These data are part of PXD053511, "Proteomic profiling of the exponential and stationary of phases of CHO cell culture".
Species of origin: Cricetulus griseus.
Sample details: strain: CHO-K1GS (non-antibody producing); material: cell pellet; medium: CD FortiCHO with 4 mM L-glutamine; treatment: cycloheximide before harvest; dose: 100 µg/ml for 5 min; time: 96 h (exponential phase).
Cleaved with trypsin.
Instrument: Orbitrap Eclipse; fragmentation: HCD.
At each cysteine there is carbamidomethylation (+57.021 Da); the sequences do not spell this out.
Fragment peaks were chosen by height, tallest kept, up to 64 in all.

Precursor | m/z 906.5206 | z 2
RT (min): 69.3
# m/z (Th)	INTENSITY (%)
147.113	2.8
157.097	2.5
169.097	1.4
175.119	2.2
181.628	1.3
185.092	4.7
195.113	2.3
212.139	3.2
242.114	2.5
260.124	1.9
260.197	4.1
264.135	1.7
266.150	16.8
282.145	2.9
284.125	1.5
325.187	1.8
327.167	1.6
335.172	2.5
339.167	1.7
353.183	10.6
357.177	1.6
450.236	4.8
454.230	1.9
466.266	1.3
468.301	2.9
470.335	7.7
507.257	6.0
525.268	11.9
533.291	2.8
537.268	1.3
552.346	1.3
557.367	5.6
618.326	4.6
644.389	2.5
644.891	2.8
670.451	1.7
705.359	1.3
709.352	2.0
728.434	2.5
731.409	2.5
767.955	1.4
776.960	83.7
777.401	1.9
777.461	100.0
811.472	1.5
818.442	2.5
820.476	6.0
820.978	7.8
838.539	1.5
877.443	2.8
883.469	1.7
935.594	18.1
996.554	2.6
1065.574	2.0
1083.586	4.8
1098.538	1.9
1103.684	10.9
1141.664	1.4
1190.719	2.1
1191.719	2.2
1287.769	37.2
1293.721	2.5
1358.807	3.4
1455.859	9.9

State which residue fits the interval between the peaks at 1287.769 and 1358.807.
The distance between the peaks is 71.038, which fits the residue mass of alanine (A), 71.037.

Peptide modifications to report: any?
No modifications to list.

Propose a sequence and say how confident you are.
TASPPAPSPAPPAISPIIK [near certain]

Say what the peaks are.
147.11,y1
260.20,y2
470.34,y4
557.37,y5
670.45,y6
838.54,y8
935.59,y9
468.30,y9²⁺
1103.68,y11
552.35,y11²⁺
1190.72,y12
1287.77,y13
644.39,y13²⁺
1358.81,y14
1455.86,y15
728.43,y15²⁺
776.96,y16²⁺
820.48,y17²⁺
260.12,b3
357.18,b4
454.23,b5
525.27,b6
709.35,b8
877.44,b10
767.96,y16-H2O²⁺
811.47,y17-H2O²⁺
242.11,b3-H2O
339.17,b4-H2O
507.26,b6-H2O
157.10,int(SP-CO)
169.10,int(PA)
185.09,int(SP)
195.11,int(PP)
264.14,int(SPP-H2O)
266.15,int(PPA)
282.15,int(SPP)
353.18,int(ASPP)
450.24,int(PPAPS)
466.27,int(PPAIS)
644.89,y13²⁺ 13C
777.46,y16²⁺ 13C
820.98,y17²⁺ 13C
1191.72,y12 13C